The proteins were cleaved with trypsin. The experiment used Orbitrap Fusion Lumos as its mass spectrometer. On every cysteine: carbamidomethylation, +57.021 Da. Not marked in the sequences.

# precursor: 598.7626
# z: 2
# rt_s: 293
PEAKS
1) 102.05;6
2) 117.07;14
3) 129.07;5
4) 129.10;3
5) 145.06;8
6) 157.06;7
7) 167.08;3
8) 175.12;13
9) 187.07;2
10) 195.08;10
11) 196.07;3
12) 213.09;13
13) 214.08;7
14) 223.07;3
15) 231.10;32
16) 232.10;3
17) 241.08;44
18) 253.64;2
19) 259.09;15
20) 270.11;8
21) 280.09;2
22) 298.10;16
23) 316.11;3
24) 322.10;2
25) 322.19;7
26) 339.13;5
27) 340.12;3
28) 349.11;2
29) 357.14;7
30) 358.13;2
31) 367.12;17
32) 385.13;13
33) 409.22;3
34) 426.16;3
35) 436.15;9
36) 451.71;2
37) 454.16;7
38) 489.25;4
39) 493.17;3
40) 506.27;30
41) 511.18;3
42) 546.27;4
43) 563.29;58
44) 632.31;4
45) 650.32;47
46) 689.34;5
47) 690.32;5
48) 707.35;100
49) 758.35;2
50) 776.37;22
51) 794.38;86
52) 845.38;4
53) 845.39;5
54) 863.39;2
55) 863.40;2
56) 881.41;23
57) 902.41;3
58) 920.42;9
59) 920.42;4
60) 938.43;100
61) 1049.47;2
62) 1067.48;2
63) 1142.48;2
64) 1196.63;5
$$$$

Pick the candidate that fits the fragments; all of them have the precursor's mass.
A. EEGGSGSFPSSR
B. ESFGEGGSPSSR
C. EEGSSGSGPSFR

Which one? C, EEGSSGSGPSFR.

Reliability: 0.99
Ions assigned: 102.05 [a1]; 117.07 [int. GS-CO]; 145.06 [int. GS]; 175.12 [y1]; 187.07 [int. EG]; 231.10 [a2]; 241.08 [b2-H2O]; 259.09 [b2]; 298.10 [b3-H2O]; 316.11 [b3]; 322.19 [y2]; 385.13 [b4-H2O]; 409.22 [y3]; 489.25 [y4-NH3]; 506.27 [y4]; 546.27 [y5-NH3]; 563.29 [y5]; 632.31 [y6-H2O]; 650.32 [y6]; 689.34 [y7-H2O]; 690.32 [y7-NH3]; 707.35 [y7]; 776.37 [y8-H2O]; 794.38 [y8]; 863.40 [y9-H2O]; 881.41 [y9]; 920.42 [y10-H2O]; 938.43 [y10]; 1049.47 [y11-H2O]; 1067.48 [y11]